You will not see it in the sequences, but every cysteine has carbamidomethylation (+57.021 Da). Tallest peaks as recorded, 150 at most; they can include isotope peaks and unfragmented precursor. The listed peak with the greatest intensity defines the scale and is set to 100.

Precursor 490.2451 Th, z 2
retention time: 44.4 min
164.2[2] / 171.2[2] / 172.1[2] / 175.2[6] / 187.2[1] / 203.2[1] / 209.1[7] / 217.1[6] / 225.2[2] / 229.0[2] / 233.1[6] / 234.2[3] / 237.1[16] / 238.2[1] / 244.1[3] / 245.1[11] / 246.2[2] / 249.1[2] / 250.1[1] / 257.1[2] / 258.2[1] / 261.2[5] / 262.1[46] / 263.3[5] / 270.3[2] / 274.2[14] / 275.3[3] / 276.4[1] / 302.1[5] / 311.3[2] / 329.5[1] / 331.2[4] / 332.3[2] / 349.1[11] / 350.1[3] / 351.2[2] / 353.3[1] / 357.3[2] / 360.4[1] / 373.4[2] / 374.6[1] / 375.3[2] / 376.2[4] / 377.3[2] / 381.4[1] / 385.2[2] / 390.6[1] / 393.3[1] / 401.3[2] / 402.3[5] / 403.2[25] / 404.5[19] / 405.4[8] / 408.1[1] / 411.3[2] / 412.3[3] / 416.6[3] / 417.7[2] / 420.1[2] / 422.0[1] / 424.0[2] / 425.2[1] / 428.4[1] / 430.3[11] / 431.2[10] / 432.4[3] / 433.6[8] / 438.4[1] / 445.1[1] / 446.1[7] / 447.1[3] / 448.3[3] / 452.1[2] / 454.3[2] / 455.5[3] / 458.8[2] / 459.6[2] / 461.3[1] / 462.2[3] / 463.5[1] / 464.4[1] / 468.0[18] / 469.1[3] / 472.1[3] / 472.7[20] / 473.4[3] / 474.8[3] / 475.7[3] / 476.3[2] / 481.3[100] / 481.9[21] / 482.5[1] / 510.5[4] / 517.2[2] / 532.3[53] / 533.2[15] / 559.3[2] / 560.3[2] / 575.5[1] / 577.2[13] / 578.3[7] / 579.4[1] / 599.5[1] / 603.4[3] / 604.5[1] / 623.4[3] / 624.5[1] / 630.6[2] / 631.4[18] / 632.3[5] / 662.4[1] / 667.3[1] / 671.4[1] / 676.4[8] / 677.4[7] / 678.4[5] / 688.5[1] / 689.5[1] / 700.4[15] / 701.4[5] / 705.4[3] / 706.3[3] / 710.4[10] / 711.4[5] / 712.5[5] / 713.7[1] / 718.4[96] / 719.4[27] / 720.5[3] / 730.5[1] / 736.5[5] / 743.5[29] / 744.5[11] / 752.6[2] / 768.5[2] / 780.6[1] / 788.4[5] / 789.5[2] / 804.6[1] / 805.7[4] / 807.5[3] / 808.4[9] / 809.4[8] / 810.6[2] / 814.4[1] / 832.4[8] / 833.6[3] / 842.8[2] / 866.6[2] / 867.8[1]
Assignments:
- 481.3: prec-H2O++
- 718.4: y6+
- 532.3: y4+
- 262.1: b2+
- 719.4: y6+ isotope
- 403.2: y3+
- 631.4: y5+
- 533.2: y4+ isotope
- 700.4: y6-H2O+
- 274.2: y2+
- 577.2: b5+
- 245.1: b2-NH3+
- 349.1: b3+
- 832.4: y7+
- 175.2: y1+
- 788.4: b7-NH3+
- 632.3: y5+ isotope
- 331.2: b3-H2O+
- 706.3: b6+
- 448.3: b4+
- 244.1: b2-H2O+
- 350.1: b3+ isotope
- 833.6: y7+ isotope
- 560.3: b5-NH3+
- 385.2: y3-H2O+
- 789.5: b7-NH3+ isotope
Matches:
  FNSVEEVR (secure)
Formula: C42H66N12O15; Calculated mass: 978.4771 Da; Precursor error: -1.4 ppm; Share of listed intensity explained: 51%; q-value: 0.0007; Precursor neutral mass: 978.476 Da

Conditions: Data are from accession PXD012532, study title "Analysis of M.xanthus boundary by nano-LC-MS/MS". Taxon: Myxococcus xanthus DK 1622. Conditions of this sample: strain: DK1622; material: colony cells from interaction zone; medium: CTT agar (1.5%); pairing: wild type with wild type (non-boundary); genotype: wild type. Digestion of the proteins employed trypsin. The fragmentation method was CID, and the measurements were made on LTQ Orbitrap Velos. The fragment scans are low resolution (about ±0.5 m/z).